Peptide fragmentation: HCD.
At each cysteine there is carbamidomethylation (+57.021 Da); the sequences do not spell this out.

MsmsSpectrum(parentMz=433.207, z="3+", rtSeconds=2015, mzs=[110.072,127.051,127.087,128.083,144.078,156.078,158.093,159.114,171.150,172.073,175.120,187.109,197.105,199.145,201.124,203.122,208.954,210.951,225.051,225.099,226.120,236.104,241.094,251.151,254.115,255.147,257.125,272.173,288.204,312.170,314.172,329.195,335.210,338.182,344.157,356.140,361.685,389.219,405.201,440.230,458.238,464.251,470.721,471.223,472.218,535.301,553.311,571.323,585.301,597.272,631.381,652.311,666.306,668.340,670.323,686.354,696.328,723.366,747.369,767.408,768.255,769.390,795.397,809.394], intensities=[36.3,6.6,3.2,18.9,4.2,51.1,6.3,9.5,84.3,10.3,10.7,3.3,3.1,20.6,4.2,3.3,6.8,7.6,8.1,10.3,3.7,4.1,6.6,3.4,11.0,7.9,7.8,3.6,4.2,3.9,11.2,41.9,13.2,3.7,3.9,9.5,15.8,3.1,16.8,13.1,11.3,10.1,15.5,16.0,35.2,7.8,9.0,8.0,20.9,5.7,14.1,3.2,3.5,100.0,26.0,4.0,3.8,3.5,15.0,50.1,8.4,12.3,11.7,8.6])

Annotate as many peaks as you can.
156.078 → y1 +H
257.125 → y2 +T
344.157 → y3 +S
472.218 → y5 +GA
585.301 → y6 +L
361.685 → y7++ +H
809.394 → y8 +S
405.201 → y8++
470.721 → y9++ +M
172.073 → b2 +NG
241.094 → b3-H2O
144.078 → a2
338.182 → int SHL
356.140 → int MSH
110.072 → H immonium
471.223 → y9++ isotope

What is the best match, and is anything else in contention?
NGSVMSHLGASTH 0.99

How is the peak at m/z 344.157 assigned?
For m/z 344.157, the assignment is y3: the last 3 residues (STH), charge 1+.

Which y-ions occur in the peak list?
y1, y2, y3, y5, y6, y7, y8 and y9.